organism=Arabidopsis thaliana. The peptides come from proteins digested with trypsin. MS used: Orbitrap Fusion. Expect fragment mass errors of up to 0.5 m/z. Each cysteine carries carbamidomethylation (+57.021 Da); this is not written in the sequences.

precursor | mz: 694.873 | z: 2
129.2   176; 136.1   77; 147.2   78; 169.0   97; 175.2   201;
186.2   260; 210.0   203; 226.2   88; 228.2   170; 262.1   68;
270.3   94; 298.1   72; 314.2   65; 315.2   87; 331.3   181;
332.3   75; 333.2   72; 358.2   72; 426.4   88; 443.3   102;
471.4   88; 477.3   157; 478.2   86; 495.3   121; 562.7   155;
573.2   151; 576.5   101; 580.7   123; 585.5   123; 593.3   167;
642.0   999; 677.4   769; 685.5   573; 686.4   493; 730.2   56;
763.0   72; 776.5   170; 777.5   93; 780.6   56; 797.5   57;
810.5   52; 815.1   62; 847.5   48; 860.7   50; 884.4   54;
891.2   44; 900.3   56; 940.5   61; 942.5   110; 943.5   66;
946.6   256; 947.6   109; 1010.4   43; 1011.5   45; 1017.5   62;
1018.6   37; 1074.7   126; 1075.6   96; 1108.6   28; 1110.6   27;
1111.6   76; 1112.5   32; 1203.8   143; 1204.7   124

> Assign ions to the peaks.
129.2 -> y1-18; 147.2 -> y1; 169.0 -> b2-17; 186.2 -> b2; 262.1 -> y2; 298.1 -> b3-17; 315.2 -> b3; 443.3 -> b5; 477.3 -> y4; 576.5 -> y5; 677.4 -> y6; 685.5 -> precursor-18(2+); 776.5 -> y7; 777.5 -> y7 13C; 946.6 -> y9; 947.6 -> y9 13C; 1074.7 -> y11; 1075.6 -> y11 13C; 1110.6 -> b12-17; 1203.8 -> y12; 1204.7 -> y12 13C

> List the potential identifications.
GQEGAGIVTVSKDK
Confidence: very strong

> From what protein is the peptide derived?
Amidophosphoribosyltransferase 2, chloroplastic (ASE2, Q9STG9), residues 113 to 126; it is shared, with other genes numbering 1.

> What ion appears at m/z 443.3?
m/z 443.3 is identified as b5, representing the first 5 residues (GQEGA), charge 1+.